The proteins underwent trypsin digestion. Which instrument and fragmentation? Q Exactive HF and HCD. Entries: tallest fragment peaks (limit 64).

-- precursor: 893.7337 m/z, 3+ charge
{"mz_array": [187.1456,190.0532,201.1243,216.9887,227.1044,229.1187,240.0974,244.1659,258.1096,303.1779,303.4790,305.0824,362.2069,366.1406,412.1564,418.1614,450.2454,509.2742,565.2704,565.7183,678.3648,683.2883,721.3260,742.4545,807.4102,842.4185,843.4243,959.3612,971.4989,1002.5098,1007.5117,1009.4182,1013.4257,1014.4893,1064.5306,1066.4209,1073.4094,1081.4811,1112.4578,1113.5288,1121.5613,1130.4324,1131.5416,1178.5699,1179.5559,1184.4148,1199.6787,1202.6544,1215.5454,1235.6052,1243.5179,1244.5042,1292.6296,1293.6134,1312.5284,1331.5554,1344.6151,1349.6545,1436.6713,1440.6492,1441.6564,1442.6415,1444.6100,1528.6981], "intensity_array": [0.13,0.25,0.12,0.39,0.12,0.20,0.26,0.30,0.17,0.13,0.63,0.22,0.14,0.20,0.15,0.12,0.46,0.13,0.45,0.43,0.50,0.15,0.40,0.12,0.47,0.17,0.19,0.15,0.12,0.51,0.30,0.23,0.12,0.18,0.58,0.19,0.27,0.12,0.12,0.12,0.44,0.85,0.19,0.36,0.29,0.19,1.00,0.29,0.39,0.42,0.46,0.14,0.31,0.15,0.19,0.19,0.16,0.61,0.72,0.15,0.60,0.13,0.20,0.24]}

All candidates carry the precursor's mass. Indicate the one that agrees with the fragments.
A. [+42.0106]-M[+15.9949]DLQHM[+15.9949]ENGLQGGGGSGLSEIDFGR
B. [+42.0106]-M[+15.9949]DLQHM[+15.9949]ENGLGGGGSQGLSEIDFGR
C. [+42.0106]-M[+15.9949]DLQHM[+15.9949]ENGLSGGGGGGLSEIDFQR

Best fit: C
b and y ion matches: 10 for A, 11 for B and 23 for C.

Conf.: 99%
Ion assignments:
  190.0532 b1
  201.1243 internal-LS
  229.1187 internal-DL
  303.1779 y2
  305.0824 b2
  418.1614 b3
  450.2454 y3
  565.2704 y4
  565.7183 b9++
  678.3648 y5
  683.2883 b5
  807.4102 y6
  959.3612 b7
  1007.5117 y8
  1064.5306 y9
  1073.4094 b8
  1121.5613 y10
  1130.4324 b9
  1178.5699 y11
  1179.5559 y23-NH3++
  1235.6052 y12
  1243.5179 b10
  1244.5042 b24-NH3++
  1292.6296 y13
  1312.5284 b11-H2O
  1349.6545 y14
  1436.6713 y15
  1444.6100 b13
Further peaks fit a co-eluting peptide: EQSPEDEQWFFAGSK/2 at m/z 892.89, with b2 258.1096, y4 362.2069, y5 509.2742, y7 842.4185, y12 1440.6492